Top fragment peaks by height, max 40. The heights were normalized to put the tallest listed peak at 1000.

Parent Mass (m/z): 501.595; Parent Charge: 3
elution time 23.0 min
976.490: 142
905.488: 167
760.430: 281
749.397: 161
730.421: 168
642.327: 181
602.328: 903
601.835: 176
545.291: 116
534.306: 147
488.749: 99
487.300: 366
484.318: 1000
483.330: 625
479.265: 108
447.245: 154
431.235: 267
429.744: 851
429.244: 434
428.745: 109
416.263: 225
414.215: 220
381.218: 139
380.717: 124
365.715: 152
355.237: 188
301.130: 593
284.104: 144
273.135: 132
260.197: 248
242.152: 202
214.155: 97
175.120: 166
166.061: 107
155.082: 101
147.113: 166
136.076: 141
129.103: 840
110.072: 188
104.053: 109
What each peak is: 104.053 imm M | 110.072 imm H | 136.076 imm Y | 175.120 y1 | 242.152 int(GAL) | 273.135 a2 | 301.130 b2 | 365.715 y7++ | 414.215 b3 | 416.263 y4 | 431.235 y8++ | 447.245 y12+++ | 479.265 int(HIID) | 487.300 y5 | 488.749 y9++ | 545.291 y10++ | 601.835 y11++ | 602.328 y6 | 642.327 b5 | 730.421 y7 | 976.490 y9
Putative peptide: YHIIDMKDAGALR
Estimated confidence: 0.90
Modifications: none
Elemental formula: C66H107N19O19S
Bonds covered: 10 of 12
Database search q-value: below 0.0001
Protein's organism: Methanococcus maripaludis
Order not shown by the fragments: G10-L12

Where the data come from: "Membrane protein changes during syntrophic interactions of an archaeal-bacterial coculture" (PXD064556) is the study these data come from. The study's record names Nitratidesulfovibrio vulgaris str. Hildenborough and Methanococcus maripaludis S2. Recorded for this sample: treatment: monoculture; material: whole cells; medium: CCMA medium, anaerobic, 37 °C; time: stationary phase. Protein cleavage by trypsin. The instrument was Orbitrap Exploris 480, and the fragmentation method was HCD.